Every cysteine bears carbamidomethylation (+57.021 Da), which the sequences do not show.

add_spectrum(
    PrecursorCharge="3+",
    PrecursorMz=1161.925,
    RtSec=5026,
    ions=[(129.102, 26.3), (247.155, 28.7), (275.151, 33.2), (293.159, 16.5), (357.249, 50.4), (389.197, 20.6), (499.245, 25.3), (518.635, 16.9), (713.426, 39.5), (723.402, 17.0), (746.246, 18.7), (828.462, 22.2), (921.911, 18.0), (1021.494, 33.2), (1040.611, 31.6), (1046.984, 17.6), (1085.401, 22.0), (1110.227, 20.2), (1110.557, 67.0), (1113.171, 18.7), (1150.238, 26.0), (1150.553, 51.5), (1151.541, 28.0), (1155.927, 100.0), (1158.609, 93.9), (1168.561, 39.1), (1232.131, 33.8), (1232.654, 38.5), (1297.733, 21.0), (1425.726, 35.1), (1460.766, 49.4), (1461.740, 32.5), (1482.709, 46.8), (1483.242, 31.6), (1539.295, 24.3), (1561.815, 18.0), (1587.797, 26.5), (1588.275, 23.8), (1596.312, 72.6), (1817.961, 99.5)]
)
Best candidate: (ac)-LHNLNSNWFPEGSKPFIYQEVIDLGGEPIK
Match probability: 90%
PTMs: acetylation on the N-terminus | Calculated monoisotopic mass: 3482.7511 Da | Matched intensity: 71% | Backbone bonds with an ion: 12 of 29 | Order not fixed by the main ion series: L4-N5, S6-W8, P10-K14, P15-I17, Y18-E20, V21-I22, L24-E27, P28-K30
Marked peaks: y1-H2O at 129.102, b2-H2O at 275.151, b2 at 293.159, y3 at 357.249, b3-H2O at 389.197, y7 at 713.426, y8 at 828.462, b8 at 1021.494, y10 at 1040.611, y29(3+) at 1110.227, y29(3+) iso1 at 1110.557, b9-H2O at 1150.553, b9-NH3 at 1151.541, p-H2O(3+) at 1155.927, y21(2+) at 1158.609, b9 at 1168.561, y22(2+) at 1232.131, y25(2+) at 1425.726, y13 at 1460.766, y27(2+) at 1539.295, y28-NH3(2+) at 1587.797, y28(2+) at 1596.312, y16 at 1817.961

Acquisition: Sample source (organism): Homo sapiens. The protease here was trypsin. Frag. method: HCD.